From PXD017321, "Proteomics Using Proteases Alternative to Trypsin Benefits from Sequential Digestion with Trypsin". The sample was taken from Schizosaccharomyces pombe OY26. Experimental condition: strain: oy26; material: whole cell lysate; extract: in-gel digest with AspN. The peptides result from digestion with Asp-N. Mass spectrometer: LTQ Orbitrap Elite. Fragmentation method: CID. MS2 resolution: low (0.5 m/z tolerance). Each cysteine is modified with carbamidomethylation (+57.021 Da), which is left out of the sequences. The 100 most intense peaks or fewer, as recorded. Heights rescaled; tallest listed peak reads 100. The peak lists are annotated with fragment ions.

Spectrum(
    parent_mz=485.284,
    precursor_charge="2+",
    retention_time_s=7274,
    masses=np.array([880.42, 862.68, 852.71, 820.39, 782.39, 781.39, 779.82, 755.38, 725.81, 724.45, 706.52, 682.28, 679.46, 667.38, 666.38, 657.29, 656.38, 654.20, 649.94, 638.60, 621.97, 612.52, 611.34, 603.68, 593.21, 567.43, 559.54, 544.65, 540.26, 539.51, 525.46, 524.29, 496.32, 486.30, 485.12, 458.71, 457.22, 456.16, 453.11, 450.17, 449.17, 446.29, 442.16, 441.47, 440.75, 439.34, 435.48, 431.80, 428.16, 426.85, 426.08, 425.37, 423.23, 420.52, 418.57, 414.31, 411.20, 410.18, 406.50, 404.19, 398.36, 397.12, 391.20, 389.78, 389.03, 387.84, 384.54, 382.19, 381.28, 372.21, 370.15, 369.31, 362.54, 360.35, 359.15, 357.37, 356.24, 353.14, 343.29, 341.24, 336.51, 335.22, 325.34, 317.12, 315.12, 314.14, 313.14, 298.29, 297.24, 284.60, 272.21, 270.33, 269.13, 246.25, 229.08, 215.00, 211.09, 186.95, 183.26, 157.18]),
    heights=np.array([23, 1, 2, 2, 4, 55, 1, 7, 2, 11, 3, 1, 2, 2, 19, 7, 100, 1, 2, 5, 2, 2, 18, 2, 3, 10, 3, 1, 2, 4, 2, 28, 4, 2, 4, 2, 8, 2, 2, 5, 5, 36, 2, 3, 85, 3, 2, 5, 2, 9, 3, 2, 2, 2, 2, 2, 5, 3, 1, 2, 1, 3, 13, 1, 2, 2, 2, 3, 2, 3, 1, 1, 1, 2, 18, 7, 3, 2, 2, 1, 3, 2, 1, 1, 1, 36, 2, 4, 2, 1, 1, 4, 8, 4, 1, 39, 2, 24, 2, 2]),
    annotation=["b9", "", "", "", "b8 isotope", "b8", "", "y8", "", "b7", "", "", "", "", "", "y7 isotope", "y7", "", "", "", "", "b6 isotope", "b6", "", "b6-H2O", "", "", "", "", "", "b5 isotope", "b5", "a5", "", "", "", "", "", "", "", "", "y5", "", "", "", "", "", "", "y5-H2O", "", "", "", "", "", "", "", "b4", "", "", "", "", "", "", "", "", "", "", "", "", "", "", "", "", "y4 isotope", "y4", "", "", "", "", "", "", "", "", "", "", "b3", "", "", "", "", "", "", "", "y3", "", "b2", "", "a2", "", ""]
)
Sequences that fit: {"DVVPLSLGVA": "near certain"}
Modifications: none; Calculated monoisotopic mass: 968.5542 Da; Source protein: Ribosome-associated molecular chaperone sks2 (sks2, Q10284); Protein's organism: Schizosaccharomyces pombe; Termini: one end was not made by the enzyme